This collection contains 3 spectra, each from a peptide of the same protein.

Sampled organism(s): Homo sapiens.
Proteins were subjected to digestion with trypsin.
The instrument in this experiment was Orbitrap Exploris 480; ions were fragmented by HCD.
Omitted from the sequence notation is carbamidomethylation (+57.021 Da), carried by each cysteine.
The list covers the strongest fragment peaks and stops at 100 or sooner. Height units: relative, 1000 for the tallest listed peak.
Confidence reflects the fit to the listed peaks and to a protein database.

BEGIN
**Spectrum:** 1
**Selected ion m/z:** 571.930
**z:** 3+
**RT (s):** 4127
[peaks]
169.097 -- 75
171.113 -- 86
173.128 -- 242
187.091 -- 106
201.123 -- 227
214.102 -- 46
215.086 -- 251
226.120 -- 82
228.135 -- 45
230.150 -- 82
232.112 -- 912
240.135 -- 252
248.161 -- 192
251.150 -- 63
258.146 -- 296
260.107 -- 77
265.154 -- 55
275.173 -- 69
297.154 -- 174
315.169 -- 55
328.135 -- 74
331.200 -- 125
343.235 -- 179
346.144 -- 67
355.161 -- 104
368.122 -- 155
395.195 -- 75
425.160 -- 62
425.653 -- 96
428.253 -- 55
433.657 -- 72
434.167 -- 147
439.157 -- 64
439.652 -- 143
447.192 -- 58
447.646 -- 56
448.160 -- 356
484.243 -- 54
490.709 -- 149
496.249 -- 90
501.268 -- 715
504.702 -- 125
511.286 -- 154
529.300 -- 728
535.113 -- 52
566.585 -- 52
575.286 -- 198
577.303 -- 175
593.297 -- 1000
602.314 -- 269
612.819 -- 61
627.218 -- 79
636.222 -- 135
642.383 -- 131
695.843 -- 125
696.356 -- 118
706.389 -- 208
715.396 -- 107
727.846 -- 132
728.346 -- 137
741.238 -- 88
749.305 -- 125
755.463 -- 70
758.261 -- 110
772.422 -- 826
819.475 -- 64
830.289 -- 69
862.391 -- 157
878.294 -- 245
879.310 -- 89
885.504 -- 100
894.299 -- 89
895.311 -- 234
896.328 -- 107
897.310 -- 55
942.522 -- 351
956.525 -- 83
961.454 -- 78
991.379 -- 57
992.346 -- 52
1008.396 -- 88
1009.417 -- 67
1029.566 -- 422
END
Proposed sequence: CVDDHMHLIPTM[+15.9949]TK, probability 99%
Fragment annotation: {"230.150": "y2-H2O", "232.112": "a2", "248.161": "y2", "260.107": "b2", "265.154": "y5-CH4SO(2+)", "297.154": "y5(2+)", "328.135": "int. PTM[+15.9949]-H2O", "331.200": "y3-CH4SO", "346.144": "int. PTM[+15.9949]", "368.122": "int. DDH", "395.195": "y3", "439.157": "b7-H2O(2+)", "447.192": "int. PTM[+15.9949]T", "448.160": "b7(2+)", "496.249": "y4", "504.702": "b8(2+)", "529.300": "y5-CH4SO", "575.286": "y5-H2O", "593.297": "y5", "612.819": "y10(2+)", "627.218": "b5", "642.383": "y6-CH4SO", "695.843": "y12-CH4SO(2+)", "706.389": "y6", "727.846": "y12(2+)", "728.346": "y12(2+) isotope", "755.463": "y7-CH4SO", "758.261": "b6", "819.475": "y7", "895.311": "b7", "956.525": "y8", "1008.396": "b8"}

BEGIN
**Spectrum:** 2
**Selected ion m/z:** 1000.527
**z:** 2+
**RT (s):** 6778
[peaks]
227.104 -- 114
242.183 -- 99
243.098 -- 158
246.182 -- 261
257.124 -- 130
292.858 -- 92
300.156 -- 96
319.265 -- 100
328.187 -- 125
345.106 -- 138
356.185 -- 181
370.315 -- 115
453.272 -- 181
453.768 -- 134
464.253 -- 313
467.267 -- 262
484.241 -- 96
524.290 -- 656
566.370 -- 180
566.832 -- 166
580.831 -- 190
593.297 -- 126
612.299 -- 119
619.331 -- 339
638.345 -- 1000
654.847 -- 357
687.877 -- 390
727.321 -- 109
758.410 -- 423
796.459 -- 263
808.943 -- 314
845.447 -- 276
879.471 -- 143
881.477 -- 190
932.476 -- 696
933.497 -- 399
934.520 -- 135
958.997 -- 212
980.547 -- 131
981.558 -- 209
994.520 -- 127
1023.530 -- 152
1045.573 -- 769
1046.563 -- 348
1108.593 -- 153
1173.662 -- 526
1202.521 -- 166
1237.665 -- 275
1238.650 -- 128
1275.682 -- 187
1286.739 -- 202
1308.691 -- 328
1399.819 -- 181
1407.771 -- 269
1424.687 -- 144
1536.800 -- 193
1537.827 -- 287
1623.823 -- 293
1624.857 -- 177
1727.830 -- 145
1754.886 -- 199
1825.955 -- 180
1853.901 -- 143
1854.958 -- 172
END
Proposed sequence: [+42.0106]-AELQQLRVQEAVESMVK, probability 99%
Fragment annotation: {"243.098": "b2", "246.182": "y2", "300.156": "int. EAV", "328.187": "a3", "356.185": "b3", "464.253": "y4", "484.241": "b4", "593.297": "y5", "612.299": "b5", "619.331": "b10(2+)", "638.345": "y11(2+)", "654.847": "b11(2+)", "879.471": "y15(2+)", "881.477": "b7", "980.547": "b8", "1108.593": "b9", "1237.665": "b10", "1275.682": "y11", "1308.691": "b11", "1407.771": "b12", "1536.800": "b13", "1623.823": "b14", "1754.886": "b15"}

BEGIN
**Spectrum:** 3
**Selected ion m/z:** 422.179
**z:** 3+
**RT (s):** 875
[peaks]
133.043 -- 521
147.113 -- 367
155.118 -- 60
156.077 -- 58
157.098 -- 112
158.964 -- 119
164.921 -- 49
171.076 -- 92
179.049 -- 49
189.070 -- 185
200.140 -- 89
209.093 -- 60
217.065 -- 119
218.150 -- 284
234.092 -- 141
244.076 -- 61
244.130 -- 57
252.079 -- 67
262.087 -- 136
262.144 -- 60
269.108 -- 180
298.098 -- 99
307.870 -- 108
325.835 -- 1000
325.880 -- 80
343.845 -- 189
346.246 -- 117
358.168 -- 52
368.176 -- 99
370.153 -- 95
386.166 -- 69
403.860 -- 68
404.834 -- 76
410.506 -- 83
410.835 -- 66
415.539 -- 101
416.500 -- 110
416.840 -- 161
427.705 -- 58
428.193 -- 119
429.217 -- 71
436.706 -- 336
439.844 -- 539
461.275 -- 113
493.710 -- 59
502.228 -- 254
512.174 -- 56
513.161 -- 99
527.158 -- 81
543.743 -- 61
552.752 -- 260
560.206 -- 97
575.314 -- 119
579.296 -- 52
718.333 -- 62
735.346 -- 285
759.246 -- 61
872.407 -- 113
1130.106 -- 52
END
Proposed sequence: CTMHCNDKAK, probability 99%
Fragment annotation: {"133.043": "a1", "147.113": "y1", "200.140": "y2-H2O", "218.150": "y2", "234.092": "a2", "244.076": "b2-H2O", "244.130": "int. DK", "262.087": "b2", "269.108": "int. MH", "298.098": "int. HC", "346.246": "y3", "368.176": "y6(2+)", "370.153": "int. TMH", "416.500": "precursor-NH3(3+)", "427.705": "y7-H2O(2+)", "428.193": "y7-NH3(2+)", "436.706": "y7(2+)", "461.275": "y4", "493.710": "y8-NH3(2+)", "502.228": "y8(2+)", "512.174": "b4-H2O", "543.743": "y9-H2O(2+)", "552.752": "y9(2+)", "575.314": "y5", "735.346": "y6", "872.407": "y7"}

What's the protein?
Protein FAM136A (FAM136A, Q96C01).

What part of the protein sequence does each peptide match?
AELQQLRVQEAVESMVK (2-18), CTMHCNDKAK (82-91), CVDDHMHLIPTMTK (114-127).

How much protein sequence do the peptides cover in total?
41 of 138 residues covered (30%).